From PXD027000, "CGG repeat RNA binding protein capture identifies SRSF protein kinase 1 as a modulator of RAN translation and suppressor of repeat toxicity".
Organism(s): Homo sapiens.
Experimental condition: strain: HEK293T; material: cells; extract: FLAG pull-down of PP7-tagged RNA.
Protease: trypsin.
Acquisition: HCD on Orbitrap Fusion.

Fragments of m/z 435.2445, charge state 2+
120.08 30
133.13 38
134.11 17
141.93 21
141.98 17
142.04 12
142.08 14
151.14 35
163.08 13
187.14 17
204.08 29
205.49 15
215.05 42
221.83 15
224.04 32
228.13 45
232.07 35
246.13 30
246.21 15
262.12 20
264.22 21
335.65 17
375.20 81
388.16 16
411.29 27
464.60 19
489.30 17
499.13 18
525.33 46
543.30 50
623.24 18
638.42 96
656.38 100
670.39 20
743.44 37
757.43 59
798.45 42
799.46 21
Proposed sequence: AC(+57.02)LNFLK(+4.03)
Confidence: 0.99
Mods: carbamidomethylation on C2 and a SILAC label on K7
Precursor error: -3.9 ppm
Share of listed intensity explained: 43%
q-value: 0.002
Taxon: Homo sapiens
Order not shown by the fragments: none
Fragment annotation: 120.08 is F immonium, 133.13 is y(1)-H2O, 134.11 is y(1)-NH3, 151.14 is y(1), 204.08 is a(2), 232.07 is b(2), 264.22 is y(2), 375.20 is internal-LNF, 388.16 is internal-C(+57.02)LN, 411.29 is y(3), 525.33 is y(4), 638.42 is y(5), 798.45 is y(6)